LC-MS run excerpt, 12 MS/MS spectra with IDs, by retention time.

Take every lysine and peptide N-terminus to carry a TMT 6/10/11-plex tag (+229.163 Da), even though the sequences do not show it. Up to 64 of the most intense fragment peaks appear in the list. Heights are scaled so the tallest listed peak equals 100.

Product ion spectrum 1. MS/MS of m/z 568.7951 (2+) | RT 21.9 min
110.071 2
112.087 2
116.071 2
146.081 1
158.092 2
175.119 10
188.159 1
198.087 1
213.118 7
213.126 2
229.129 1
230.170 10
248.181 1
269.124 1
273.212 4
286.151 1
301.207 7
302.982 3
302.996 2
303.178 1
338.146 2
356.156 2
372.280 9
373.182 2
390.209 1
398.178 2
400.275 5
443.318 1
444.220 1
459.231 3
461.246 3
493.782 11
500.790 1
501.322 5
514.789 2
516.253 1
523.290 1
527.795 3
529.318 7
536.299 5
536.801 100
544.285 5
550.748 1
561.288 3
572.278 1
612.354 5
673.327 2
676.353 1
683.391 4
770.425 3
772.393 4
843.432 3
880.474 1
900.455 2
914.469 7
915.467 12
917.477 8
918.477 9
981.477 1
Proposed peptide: AVEM(+15.99)ASQR (0.99)
Ion assignments: y1 = 175.119, y2 = 303.178, y3 = 390.209, y4 = 461.246, b1 = 301.207, b2 = 400.275, b3 = 529.318, b4 = 676.353, y1-NH3 = 158.092, y2-NH3 = 286.151, y3-NH3 = 373.182, y4-NH3 = 444.220, y5-CH4SO = 544.285, y6-CH4SO = 673.327, y7-CH4SO = 772.393, b4-CH4SO = 612.354, b5-CH4SO = 683.391, b6-CH4SO = 770.425, a1 = 273.212, a2 = 372.280, a3 = 501.322, parent-CH4SO++ = 536.801, Imm-R-NH3 = 112.087, intact tag = 230.170

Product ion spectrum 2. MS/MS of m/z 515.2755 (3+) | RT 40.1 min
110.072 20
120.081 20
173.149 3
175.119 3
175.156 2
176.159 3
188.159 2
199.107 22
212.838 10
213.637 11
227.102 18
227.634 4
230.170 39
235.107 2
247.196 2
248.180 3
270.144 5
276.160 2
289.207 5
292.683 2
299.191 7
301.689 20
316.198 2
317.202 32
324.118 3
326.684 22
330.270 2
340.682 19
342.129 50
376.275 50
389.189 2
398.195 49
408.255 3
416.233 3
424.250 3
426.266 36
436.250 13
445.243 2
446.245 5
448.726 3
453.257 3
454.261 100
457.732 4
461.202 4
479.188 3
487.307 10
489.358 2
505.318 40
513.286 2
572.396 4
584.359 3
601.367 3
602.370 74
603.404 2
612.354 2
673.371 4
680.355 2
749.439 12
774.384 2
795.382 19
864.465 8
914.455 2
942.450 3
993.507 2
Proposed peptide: SHPEDFPEK (0.99)
Ion assignments: y1 = 376.275, y2 = 505.318, y3 = 602.370, y3++ = 301.689, y4 = 749.439, y5 = 864.465, y6 = 993.507, b1 = 317.202, b2 = 454.261, b2++ = 227.634, b3++ = 276.160, b4 = 680.355, b4++ = 340.682, b5 = 795.382, b5++ = 398.195, b6 = 942.450, y2-H2O = 487.307, y3-H2O = 584.359, y3-H2O++ = 292.683, b2-H2O = 436.250, b5-H2O++ = 389.189, a1 = 289.207, a2 = 426.266, a6 = 914.455, internal PE-CO = 199.107, internal PE = 227.102, internal PED-H2O = 324.118, internal PED = 342.129, internal HPED = 479.188, Imm-H = 110.072, Imm-F = 120.081, intact tag = 230.170

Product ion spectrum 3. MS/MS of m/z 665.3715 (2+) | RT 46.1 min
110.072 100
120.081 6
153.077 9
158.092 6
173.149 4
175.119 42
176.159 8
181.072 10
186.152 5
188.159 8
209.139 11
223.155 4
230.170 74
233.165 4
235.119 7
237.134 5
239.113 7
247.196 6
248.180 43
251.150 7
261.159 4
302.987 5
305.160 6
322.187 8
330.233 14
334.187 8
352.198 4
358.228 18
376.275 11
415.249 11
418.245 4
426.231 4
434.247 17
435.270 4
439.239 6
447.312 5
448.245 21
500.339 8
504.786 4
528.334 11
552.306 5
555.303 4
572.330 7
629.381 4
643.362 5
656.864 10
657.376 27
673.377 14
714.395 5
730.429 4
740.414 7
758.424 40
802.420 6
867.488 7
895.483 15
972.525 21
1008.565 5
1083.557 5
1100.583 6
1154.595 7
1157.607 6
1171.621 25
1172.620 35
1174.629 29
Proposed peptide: QGIETHLFR (0.99)
Ion assignments: y1 = 175.119, y2 = 322.187, y3 = 435.270, y4 = 572.330, y5 = 673.377, y6 = 802.420, y8 = 972.525, b1 = 358.228, b2 = 415.249, b3 = 528.334, b4 = 657.376, b5 = 758.424, b6 = 895.483, b6++ = 448.245, b7 = 1008.565, b7++ = 504.786, y1-NH3 = 158.092, y2-NH3 = 305.160, y3-NH3 = 418.245, y4-NH3 = 555.303, b5-H2O = 740.414, b6-H2O++ = 439.239, a1 = 330.233, a3 = 500.339, a4 = 629.381, a5 = 730.429, a6 = 867.488, parent-NH3++ = 656.864, internal HL-CO = 223.155, internal LF-CO = 233.165, internal TH = 239.113, internal HL = 251.150, internal LF = 261.159, internal THL-H2O = 334.187, internal THL = 352.198, Imm-H = 110.072, Imm-F = 120.081, intact tag = 230.170

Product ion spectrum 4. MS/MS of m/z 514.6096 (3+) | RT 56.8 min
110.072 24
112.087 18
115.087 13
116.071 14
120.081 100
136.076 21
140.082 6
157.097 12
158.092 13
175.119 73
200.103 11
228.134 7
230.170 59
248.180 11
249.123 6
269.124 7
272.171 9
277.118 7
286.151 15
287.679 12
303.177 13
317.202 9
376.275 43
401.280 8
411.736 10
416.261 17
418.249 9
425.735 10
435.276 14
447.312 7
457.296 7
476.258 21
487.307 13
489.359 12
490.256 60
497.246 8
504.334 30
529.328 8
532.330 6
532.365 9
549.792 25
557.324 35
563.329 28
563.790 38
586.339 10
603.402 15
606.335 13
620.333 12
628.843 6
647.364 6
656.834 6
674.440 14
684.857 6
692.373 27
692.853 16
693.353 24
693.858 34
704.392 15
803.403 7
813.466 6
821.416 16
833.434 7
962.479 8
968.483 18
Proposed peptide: STRFEEFLQR (0.99)
Ion assignments: y1 = 175.119, y2 = 303.177, y3 = 416.261, y4 = 563.329, y5 = 692.373, y6 = 821.416, y7 = 968.483, b1 = 317.202, b2 = 418.249, b3++ = 287.679, b5++ = 425.735, b6++ = 490.256, b7++ = 563.790, b8++ = 620.333, y1-NH3 = 158.092, y2-NH3 = 286.151, y6-H2O = 803.403, b3-NH3 = 557.324, b4-NH3 = 704.392, b5-NH3 = 833.434, b6-NH3 = 962.479, internal FE-CO = 249.123, internal FE = 277.118, Imm-R-NH3 = 112.087, Imm-F = 120.081, intact tag = 230.170

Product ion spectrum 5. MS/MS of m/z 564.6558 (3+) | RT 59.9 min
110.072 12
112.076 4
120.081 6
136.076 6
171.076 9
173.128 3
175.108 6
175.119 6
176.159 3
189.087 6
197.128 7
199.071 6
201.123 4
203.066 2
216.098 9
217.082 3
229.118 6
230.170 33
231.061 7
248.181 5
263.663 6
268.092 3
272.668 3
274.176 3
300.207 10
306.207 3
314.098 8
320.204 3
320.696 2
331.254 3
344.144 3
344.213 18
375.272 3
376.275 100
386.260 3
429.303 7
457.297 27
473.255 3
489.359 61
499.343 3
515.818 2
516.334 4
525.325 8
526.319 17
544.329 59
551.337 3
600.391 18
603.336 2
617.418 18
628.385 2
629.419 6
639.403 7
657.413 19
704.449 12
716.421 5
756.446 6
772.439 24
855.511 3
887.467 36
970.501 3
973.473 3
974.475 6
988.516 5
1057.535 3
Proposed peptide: NLSIDDTSQIK (0.99)
Ion assignments: y1 = 376.275, y2 = 489.359, y3 = 617.418, y4 = 704.449, b1 = 344.213, b2 = 457.297, b3 = 544.329, b4 = 657.413, b5 = 772.439, b6 = 887.467, b7 = 988.516, y3-NH3 = 600.391, b3-H2O = 526.319, b4-H2O = 639.403, b7-H2O = 970.501, b8-H2O = 1057.535, a2 = 429.303, a3 = 516.334, a4 = 629.419, internal TS-H2O = 171.076, internal LS-CO = 173.128, internal TS = 189.087, internal DT-H2O = 199.071, internal LS = 201.123, internal DD-CO = 203.066, internal SQ = 216.098, internal DT = 217.082, internal ID = 229.118, internal DD = 231.061, internal IDD = 344.144, intact tag = 230.170

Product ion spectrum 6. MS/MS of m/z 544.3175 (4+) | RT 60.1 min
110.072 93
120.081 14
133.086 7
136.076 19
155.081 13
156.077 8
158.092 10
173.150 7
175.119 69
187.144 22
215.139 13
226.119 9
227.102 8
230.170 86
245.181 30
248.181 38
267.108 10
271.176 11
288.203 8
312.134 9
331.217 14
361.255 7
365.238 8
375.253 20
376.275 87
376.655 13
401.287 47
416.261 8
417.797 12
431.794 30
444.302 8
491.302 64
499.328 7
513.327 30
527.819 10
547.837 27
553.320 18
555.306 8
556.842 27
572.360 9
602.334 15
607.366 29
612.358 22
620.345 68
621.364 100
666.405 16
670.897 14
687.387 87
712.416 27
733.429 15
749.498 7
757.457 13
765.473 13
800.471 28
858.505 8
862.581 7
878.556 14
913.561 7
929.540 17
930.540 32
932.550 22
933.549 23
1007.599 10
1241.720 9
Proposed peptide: RHILIYSEVTLEDK (0.99)
Ion assignments: y1 = 376.275, y2 = 491.302, y3 = 620.345, y4 = 733.429, y6 = 933.549, b4 = 749.498, b4++ = 375.253, b5 = 862.581, b5++ = 431.794, b6++ = 513.327, b7++ = 556.842, b8 = 1241.720, b8++ = 621.364, b9++ = 670.897, y3-H2O = 602.334, b7-H2O++ = 547.837, b8-H2O++ = 612.358, b10-H2O++ = 712.416, internal TL-CO = 187.144, internal TL = 215.139, Imm-H = 110.072, Imm-Y = 136.076, intact tag = 230.170

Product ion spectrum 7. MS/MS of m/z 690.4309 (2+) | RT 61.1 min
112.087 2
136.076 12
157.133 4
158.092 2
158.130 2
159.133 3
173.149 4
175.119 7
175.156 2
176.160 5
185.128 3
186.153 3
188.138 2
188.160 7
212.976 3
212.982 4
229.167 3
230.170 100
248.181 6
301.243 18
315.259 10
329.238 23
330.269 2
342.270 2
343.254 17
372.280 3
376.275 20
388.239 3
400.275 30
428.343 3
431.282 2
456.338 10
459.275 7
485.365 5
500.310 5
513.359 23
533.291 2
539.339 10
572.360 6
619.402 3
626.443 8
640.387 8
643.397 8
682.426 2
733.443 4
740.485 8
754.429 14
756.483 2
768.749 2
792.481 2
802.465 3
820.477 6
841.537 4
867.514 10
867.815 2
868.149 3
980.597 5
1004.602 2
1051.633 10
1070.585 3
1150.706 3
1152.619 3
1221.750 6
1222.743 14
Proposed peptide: VAIINTYK (0.99)
Ion assignments: y1 = 376.275, y2 = 539.339, y3 = 640.387, y4 = 754.429, y5 = 867.514, y6 = 980.597, y7 = 1051.633, b1 = 329.238, b2 = 400.275, b3 = 513.359, b4 = 626.443, b5 = 740.485, b6 = 841.537, b7 = 1004.602, a1 = 301.243, a2 = 372.280, a3 = 485.365, internal AI-CO = 157.133, internal AI = 185.128, Imm-Y = 136.076, intact tag = 230.170

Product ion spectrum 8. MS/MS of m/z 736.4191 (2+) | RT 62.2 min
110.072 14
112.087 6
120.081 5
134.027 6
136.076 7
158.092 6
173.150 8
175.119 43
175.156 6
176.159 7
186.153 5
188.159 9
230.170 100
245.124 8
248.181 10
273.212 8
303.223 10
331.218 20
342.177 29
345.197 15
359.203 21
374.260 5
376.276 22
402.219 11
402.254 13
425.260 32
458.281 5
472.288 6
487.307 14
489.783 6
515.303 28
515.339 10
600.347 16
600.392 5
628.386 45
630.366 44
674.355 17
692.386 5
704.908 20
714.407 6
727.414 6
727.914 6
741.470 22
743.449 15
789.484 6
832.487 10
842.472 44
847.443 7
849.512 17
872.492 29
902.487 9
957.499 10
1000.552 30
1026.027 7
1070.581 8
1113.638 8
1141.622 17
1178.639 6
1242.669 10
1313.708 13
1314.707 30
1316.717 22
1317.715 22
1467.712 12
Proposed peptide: TALDLEQIPSR (0.99)
Ion assignments: y1 = 175.119, y3 = 359.203, y4 = 472.288, y5 = 600.347, y7 = 842.472, y8 = 957.499, y9 = 1070.581, y10 = 1141.622, b1 = 331.218, b2 = 402.254, b3 = 515.339, b4 = 630.366, b5 = 743.449, b6 = 872.492, b7 = 1000.552, b8 = 1113.638, y1-NH3 = 158.092, y2-NH3 = 245.124, y3-NH3 = 342.177, a1 = 303.223, a2 = 374.260, parent-H2O++ = 727.414, Imm-R-NH3 = 112.087, intact tag = 230.170, parent-H2O++ isotope = 727.914

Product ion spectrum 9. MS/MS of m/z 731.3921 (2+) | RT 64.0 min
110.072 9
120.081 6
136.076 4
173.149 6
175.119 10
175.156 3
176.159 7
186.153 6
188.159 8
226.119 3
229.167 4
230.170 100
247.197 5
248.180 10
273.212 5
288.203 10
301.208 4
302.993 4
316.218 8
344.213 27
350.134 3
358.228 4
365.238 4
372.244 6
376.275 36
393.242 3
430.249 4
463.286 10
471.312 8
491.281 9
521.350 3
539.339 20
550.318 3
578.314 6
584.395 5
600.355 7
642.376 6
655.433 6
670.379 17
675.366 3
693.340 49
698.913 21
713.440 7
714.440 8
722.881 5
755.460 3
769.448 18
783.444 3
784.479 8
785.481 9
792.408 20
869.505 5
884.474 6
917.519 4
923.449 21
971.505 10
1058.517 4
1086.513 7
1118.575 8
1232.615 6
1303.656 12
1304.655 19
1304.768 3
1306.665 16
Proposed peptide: NFSDVMYK (0.99)
Ion assignments: y1 = 376.275, y2 = 539.339, y3 = 670.379, y4 = 769.448, y5 = 884.474, y6 = 971.505, y7 = 1118.575, b1 = 344.213, b2 = 491.281, b3 = 578.314, b4 = 693.340, b5 = 792.408, b6 = 923.449, b7 = 1086.513, a1 = 316.218, a2 = 463.286, a3 = 550.318, a7 = 1058.517, parent-NH3++ = 722.881, internal FSD = 350.134, Imm-F = 120.081, Imm-Y = 136.076, intact tag = 230.170

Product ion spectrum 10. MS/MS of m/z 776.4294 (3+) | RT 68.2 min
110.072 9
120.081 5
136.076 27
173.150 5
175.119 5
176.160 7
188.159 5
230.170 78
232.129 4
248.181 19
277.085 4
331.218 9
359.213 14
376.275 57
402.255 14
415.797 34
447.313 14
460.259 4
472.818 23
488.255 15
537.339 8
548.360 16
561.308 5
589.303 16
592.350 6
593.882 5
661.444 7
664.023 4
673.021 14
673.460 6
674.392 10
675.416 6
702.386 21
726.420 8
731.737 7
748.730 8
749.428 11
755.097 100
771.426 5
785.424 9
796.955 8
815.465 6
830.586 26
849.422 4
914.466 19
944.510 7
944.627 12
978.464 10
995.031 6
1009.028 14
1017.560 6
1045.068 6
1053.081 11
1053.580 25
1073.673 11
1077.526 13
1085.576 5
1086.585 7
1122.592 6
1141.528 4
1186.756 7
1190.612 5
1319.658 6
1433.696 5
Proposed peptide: EETLM(+15.99)EYLENPKK (0.99)
Ion assignments: y1 = 376.275, y3 = 830.586, y3++ = 415.797, y4 = 944.627, y4++ = 472.818, y5 = 1073.673, y5++ = 537.339, y6 = 1186.756, y6++ = 593.882, y7++ = 675.416, b1 = 359.213, b2 = 488.255, b3 = 589.303, b4 = 702.386, b5 = 849.422, b6 = 978.464, b7 = 1141.528, b5-CH4SO = 785.424, b6-CH4SO = 914.466, b7-CH4SO = 1077.526, b8-CH4SO = 1190.612, b9-CH4SO = 1319.658, b10-CH4SO = 1433.696, a1 = 331.218, a2 = 460.259, a3 = 561.308, a4 = 674.392, parent-CH4SO+++ = 755.097, Imm-Y = 136.076, intact tag = 230.170

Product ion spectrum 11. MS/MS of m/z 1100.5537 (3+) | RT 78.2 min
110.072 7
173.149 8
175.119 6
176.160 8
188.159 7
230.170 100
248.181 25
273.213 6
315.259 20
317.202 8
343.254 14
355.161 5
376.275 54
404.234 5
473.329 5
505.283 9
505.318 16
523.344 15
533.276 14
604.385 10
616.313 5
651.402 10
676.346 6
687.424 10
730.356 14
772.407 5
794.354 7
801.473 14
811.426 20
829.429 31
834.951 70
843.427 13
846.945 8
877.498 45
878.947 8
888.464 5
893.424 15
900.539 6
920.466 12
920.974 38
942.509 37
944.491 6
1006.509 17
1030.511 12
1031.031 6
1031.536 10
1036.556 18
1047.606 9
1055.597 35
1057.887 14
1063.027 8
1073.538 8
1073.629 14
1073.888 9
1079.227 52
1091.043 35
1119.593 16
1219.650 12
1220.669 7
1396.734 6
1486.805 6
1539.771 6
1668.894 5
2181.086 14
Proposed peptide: SSEM(+15.99)NVLIPQDGDYREFPVPEQFK (0.99)
Ion assignments: y1 = 376.275, y2 = 523.344, y3 = 651.402, y5 = 877.498, y11 = 1668.894, y11++ = 834.951, y13++ = 920.974, y16 = 2181.086, y16++ = 1091.043, b1 = 317.202, b2 = 404.234, b3 = 533.276, b5 = 794.354, b6 = 893.424, b7 = 1006.509, b8 = 1119.593, b4-CH4SO = 616.313, b5-CH4SO = 730.356, b6-CH4SO = 829.429, b7-CH4SO = 942.509, b8-CH4SO = 1055.597, a3 = 505.283, parent-CH4SO+++ = 1079.227, internal PEQ = 355.161, intact tag = 230.170

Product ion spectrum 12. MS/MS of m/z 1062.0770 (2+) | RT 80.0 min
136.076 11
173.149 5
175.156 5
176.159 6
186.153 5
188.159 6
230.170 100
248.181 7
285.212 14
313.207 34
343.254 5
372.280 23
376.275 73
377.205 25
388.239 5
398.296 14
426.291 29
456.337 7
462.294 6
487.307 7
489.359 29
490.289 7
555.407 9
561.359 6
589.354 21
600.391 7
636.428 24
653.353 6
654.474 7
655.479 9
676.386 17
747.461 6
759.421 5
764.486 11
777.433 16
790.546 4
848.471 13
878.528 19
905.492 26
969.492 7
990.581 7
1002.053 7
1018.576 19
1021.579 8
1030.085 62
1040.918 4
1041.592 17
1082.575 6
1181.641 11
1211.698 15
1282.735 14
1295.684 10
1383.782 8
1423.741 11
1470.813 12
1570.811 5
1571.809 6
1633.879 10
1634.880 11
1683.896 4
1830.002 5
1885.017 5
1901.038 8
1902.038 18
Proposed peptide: M(+15.99)IYSTAGLYNQFIK (0.99)
Ion assignments: y1 = 376.275, y2 = 489.359, y3 = 636.428, y4 = 764.486, y5 = 878.528, y6 = 1041.592, y8 = 1211.698, y9 = 1282.735, y10 = 1383.782, y11 = 1470.813, y12 = 1633.879, b1 = 377.205, b2 = 490.289, b3 = 653.353, b7 = 969.492, b8 = 1082.575, y4-NH3 = 747.461, b2-CH4SO = 426.291, b3-CH4SO = 589.354, b4-CH4SO = 676.386, b5-CH4SO = 777.433, b6-CH4SO = 848.471, b7-CH4SO = 905.492, b8-CH4SO = 1018.576, b9-CH4SO = 1181.641, b10-CH4SO = 1295.684, b11-CH4SO = 1423.741, b12-CH4SO = 1570.811, b13-CH4SO = 1683.896, a2 = 462.294, parent-CH4SO++ = 1030.085, Imm-Y = 136.076, intact tag = 230.170, b12-CH4SO isotope = 1571.809, y12 isotope = 1634.880

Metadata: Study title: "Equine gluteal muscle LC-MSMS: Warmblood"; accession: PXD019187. The biological material was derived from Equus caballus. The sample: strain: Warmblood; material: gluteus medius muscle; mixed groups: myofibrillar myopathy and control horses in one TMT10 set; extract: RIPA buffer protein extract, tryptic peptides. Proteins were digested with trypsin. Spectra were acquired on Q Exactive HF.